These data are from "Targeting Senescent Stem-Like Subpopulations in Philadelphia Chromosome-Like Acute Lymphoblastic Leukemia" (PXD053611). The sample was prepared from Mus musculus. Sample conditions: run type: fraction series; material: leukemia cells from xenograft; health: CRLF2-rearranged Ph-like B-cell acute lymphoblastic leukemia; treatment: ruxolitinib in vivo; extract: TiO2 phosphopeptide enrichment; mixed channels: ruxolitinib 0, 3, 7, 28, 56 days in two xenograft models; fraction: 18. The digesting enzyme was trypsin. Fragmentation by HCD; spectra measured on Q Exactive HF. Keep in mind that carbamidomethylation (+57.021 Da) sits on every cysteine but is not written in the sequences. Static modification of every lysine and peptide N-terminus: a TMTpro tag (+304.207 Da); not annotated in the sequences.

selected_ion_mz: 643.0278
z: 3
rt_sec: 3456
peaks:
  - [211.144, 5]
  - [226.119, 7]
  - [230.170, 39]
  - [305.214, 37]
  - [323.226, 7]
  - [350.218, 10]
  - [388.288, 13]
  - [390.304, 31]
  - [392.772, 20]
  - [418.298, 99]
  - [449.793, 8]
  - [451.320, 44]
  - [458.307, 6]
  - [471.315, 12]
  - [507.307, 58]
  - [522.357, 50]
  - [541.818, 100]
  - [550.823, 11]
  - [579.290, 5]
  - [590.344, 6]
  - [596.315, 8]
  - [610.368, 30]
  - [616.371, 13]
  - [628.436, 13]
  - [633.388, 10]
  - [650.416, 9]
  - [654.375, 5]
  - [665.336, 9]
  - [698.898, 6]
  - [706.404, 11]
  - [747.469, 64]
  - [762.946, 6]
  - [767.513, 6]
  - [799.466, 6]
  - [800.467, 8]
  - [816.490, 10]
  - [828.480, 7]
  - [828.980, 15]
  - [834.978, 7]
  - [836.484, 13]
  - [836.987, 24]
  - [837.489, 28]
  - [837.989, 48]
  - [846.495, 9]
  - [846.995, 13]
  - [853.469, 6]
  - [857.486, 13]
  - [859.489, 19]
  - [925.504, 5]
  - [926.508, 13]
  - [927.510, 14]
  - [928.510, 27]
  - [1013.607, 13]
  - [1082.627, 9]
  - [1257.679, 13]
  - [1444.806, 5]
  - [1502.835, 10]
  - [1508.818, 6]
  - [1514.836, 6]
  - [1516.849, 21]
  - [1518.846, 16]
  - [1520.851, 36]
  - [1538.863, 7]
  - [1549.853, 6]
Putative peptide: LPLRNDS(ph)PQAK
Confidence: very high
Modifications: phosphorylation on S7
Precursor error: +1.6 ppm
Intensity explained: 55%
Backbone bonds with an ion: 9 of 10
Protein: Zinc finger CCHC domain-containing protein 9 (Zcchc9, Q8R1J3)
Order not fixed by the main ion series: P2-L3
What each peak is: {"y1": 451.320, "y2": 522.357, "y3": 650.416, "y4": 747.469, "b1": 418.298, "b3": 628.436, "b4^2": 392.772, "b5^2": 449.793, "b6": 1013.607, "b6^2": 507.307, "y3-NH3": 633.388, "y5-H3PO4": 816.490, "y10-H3PO4^2": 706.404, "b4-NH3": 767.513, "b7-H3PO4": 1082.627, "b7-H3PO4^2": 541.818, "b8-H3PO4^2": 590.344, "b9-H3PO4^2": 654.375, "a1": 390.304, "p-H3PO4^3": 610.368, "int PL": 211.144, "int PQ": 226.119, "int PLRND": 596.315, "intact tag": 305.214}